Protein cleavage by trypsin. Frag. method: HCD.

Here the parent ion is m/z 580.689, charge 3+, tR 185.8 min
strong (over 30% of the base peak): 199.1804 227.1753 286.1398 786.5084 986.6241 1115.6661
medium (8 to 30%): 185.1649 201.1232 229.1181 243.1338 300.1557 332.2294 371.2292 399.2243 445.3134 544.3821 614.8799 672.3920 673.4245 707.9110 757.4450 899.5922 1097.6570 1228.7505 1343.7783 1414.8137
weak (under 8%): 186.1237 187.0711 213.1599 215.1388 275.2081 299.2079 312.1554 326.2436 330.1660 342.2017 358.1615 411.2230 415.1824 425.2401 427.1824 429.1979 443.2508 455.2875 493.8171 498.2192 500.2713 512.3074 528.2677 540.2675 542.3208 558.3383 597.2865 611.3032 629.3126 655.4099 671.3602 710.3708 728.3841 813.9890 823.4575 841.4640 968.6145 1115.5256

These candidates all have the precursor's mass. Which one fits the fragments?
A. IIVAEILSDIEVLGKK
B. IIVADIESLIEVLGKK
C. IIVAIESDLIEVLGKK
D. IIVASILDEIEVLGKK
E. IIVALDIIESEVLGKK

The answer is IIVADIESLIEVLGKK, option B. Number of matched b and y ions: 14 for A, 23 for B, 16 for C, 14 for D and 15 for E.

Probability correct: 99%
Matched peaks: int. IV-CO = 185.1649, int. GK = 186.1237, int. AD = 187.0711, a2 = 199.1804, int. SL = 201.1232, int. IV = 213.1599, int. IE-CO = 215.1388, b2 = 227.1753, int. DI = 229.1181, int. IE = 243.1338, y2 = 275.2081, int. VAD = 286.1398, int. LGK = 299.2079, int. ADI = 300.1557, int. IES-H2O = 312.1554, b3 = 326.2436, int. IES = 330.1660, y3 = 332.2294, int. IEV = 342.2017, int. DIE = 358.1615, int. IVAD = 399.2243, int. ADIE = 429.1979, int. IESL = 443.2508, y4 = 445.3134, int. LIEV = 455.2875, y9++ = 493.8171, b5 = 512.3074, y5 = 544.3821, y10++ = 558.3383, y11++ = 614.8799, y6-H2O = 655.4099, y12++ = 672.3920, y6 = 673.4245, y13++ = 707.9110, y14++ = 757.4450, y7 = 786.5084, y15++ = 813.9890, b8-H2O = 823.4575, b8 = 841.4640, y8 = 899.5922, y9-H2O = 968.6145, y9 = 986.6241, y10-H2O = 1097.6570, y10 = 1115.6661, y11 = 1228.7505, y12 = 1343.7783, y13 = 1414.8137